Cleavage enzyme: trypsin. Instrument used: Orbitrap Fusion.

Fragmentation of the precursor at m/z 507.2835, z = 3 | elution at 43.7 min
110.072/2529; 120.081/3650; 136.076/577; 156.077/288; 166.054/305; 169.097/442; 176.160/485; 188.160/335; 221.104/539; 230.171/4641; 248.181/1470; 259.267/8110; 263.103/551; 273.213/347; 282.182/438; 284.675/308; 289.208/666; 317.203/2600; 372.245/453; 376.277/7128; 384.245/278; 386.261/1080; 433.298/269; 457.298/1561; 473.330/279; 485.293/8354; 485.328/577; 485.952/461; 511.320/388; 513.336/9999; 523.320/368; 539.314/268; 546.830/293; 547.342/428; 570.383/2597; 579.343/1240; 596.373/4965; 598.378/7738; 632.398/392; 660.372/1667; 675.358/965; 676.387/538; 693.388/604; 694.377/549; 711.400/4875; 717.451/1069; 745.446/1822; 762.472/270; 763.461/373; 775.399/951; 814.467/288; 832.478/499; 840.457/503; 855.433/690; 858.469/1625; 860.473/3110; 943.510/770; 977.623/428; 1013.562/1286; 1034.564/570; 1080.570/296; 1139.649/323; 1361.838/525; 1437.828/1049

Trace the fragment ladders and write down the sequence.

The precursor, m/z 507.2835 with charge state 3+, has neutral mass 1518.829 Da.

y ladder, read from the C-terminal end, beginning with water plus a proton (19.018):
y1 376.277: +357.259 = K(+229.16)
y2 513.336: +137.059 = H
y3 660.372: +147.036 = M(+15.99)
y4 775.399: +115.027 = D
From the last y ion to the intact peptide (MH+): 744.44 = a stretch of undetermined residues

b-ion ladder, read starting at the N-terminus, from a single proton (1.007):
b1 317.203: +316.196 = S with the terminal +229.16
b3 485.293: +168.090 = a gap consistent with A + P
b4 598.378: +113.085 = L/I
b5 745.446: +147.068 = F
b6 860.473: +115.027 = D
The whole peptide (MH+ - H2O) lies 641.35 above the last b ion, matching a stretch of undetermined residues

Putting the steps together: [TMT6plex]-S[168.090 Da]LFDM[Oxidation]HK[TMT6plex]. This is not a full sequence. Read L as L or I.

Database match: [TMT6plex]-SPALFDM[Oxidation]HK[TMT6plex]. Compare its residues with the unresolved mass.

The gap of 168.090 is PA, calculated 168.090.
Whole peptide: calculated 1518.827 Da, measured 1518.829.

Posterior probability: 99%
Peak annotations: 376.277 (y1 +K[TMT6plex]) | 513.336 (y2 +H) | 660.372 (y3 +M[Oxidation]) | 775.399 (y4 +D) | 317.203 (b1 +[TMT6plex]-S) | 485.293 (b3 +PA) | 598.378 (b4 +L) | 745.446 (b5 +F) | 860.473 (b6 +D) | 596.373 (y3-CH4SO) | 711.400 (y4-CH4SO) | 858.469 (y5-CH4SO) | 1139.649 (y8-CH4SO) | 943.510 (b7-CH4SO) | 1080.570 (b8-CH4SO) | 289.208 (a1) | 386.261 (a2) | 457.298 (a3) | 570.383 (a4) | 717.451 (a5) | 832.478 (a6) | 485.952 (p-CH4SO³⁺) | 169.097 (internal-PA) | 263.103 (internal-FD) | 282.182 (internal-PAL) | 110.072 (immonium H) | 120.081 (immonium F) | 230.171 (intact tag)